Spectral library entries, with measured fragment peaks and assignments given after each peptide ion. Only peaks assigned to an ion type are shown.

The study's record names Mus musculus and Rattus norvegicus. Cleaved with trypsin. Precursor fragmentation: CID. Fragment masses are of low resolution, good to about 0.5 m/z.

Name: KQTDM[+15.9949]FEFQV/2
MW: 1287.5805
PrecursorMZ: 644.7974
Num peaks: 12
376.14 67 y3-NH3+
393.21 110 y3+
448.69 84 b7++
504.18 66 y4-H2O+
522.16 427 y4+
577.31 439 b9-H2O++
586.26 814 b9++
620.23 65 b5+
767.34 232 b6+
768.42 85 b6+ M+1
896.33 999 b7+
1043.42 539 b8+
Probability: 0.99

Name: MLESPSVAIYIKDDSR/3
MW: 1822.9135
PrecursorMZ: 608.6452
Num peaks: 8
217.07 66 a2+
262.15 32 y2+
374.13 32 b3+
682.55 226 y12++
726.08 335 y13++
781.64 144 y14-H2O++ or b14++
790.61 999 y14++
847.19 179 y15++
Probability: 0.99

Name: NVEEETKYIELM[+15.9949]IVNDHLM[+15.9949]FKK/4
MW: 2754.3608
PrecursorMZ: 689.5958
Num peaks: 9
761.10 70 y12++
799.28 107 y19-H2O+++
805.38 162 b13++ or y19+++
819.39 90 y6+
825.61 128 y13++
830.51 23 b7+
842.37 337 y20-H2O+++
848.38 999 y20+++
993.51 20 b8+
Probability: 0.99